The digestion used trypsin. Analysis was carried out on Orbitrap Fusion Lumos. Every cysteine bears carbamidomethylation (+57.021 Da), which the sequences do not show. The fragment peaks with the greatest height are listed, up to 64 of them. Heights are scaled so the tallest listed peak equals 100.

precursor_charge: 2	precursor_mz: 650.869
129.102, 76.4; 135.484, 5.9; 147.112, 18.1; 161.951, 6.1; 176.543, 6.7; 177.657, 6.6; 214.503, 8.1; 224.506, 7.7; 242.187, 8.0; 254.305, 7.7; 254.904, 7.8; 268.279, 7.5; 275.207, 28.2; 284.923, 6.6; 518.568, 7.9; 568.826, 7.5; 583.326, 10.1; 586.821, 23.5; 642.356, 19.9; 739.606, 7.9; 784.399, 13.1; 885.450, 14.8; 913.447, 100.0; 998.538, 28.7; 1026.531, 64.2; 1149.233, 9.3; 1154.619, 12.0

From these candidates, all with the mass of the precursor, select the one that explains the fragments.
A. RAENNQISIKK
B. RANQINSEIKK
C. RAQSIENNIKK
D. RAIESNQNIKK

The answer is RANQINSEIKK, option B. Ion matches (b and y): 5 for A, 7 for B, 5 for C and 5 for D.

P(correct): 99%
Explained peaks: 147.112 y1 | 275.207 y2 | 583.326 b5 | 784.399 b7 | 913.447 b8 | 1026.531 b9 | 1154.619 b10 | 129.102 y1-H2O | 885.450 a8 | 998.538 a9 | 642.356 precursor-NH3^2 | 242.187 internal-IK